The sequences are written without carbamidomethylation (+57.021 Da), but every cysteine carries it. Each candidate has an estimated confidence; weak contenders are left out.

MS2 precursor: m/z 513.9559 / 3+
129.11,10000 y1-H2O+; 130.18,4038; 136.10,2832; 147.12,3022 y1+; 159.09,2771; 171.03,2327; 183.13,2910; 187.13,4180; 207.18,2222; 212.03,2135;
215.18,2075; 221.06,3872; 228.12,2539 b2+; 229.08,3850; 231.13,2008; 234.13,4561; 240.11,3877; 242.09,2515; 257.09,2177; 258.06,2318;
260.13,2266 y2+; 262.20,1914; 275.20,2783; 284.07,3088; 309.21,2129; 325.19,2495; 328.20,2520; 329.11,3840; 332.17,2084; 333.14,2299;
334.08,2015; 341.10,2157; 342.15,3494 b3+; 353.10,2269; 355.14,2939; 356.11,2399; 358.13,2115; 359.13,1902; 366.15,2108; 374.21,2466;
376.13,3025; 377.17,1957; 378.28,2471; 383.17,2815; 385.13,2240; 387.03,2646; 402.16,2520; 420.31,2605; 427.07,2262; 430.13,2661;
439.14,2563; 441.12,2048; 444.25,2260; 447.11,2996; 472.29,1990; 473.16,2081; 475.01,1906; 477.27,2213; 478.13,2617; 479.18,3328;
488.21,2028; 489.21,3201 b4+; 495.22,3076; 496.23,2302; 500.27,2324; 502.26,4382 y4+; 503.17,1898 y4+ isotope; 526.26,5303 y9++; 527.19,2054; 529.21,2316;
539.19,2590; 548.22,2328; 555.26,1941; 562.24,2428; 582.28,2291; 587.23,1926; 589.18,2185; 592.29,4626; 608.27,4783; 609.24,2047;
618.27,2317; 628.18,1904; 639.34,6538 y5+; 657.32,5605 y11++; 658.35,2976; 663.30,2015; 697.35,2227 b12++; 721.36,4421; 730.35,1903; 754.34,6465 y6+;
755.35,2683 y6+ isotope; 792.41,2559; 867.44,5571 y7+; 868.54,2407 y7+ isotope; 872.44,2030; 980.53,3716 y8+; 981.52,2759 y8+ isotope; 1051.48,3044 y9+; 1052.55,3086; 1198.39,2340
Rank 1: INNFALIDHLELK, firm, 99%
Chemical formula: C71H114N18O20 | Precursor error: +0.1 ppm | Intensity explained: 27% | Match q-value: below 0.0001

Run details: The sample originates from Trichodesmium erythraeum IMS101. Sample details: strain: IMS101. The peptides result from digestion with trypsin. The measurements were made on Orbitrap Fusion. The fragment scans are low resolution (about ±0.5 m/z).